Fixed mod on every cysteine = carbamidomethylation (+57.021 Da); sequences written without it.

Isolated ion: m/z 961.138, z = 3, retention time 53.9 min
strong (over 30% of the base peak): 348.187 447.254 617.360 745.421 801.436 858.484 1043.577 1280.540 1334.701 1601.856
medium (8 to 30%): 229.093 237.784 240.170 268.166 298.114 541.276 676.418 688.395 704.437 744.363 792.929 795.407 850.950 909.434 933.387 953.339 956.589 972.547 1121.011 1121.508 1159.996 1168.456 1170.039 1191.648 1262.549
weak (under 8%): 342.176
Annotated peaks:
- internal IPG, 268.17
- b4, 342.18
- y3, 348.19
- y4, 447.25
- y6, 617.36
- y7, 688.40
- y8, 745.42
- y17^2, 801.44
- b10, 933.39
- y10, 972.55
- y11, 1043.58
- b13, 1280.54
- y14, 1334.70
- y17, 1601.86
Top hit: AGVNMGANM[+15.9949]ASM[+15.9949]IPGLGSFANLGAGIVNSK [tentative, 50%]; else AGVNM[+15.9949]GANMASM[+15.9949]IPGLGSFANLGAGIVNSK [doubtful, 35%]; else AGVNM[+15.9949]GANM[+15.9949]ASMIPGLGSFANLGAGIVNSK [doubtful, 5%]
Source protein: Neuropeptide (NEZAVI_LOCUS10464, A0A9P0HGL9)
Organism: Nezara viridula
Observed mass: 2880.392 Da

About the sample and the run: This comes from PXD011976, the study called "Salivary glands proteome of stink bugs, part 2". The sample comes from Nezara viridula. Recorded for this sample: material: salivary glands; sex and stage: mature female; extract: soluble protein extract, trypsin digest. Digestion protease: trypsin. Data acquired on Q Exactive Plus.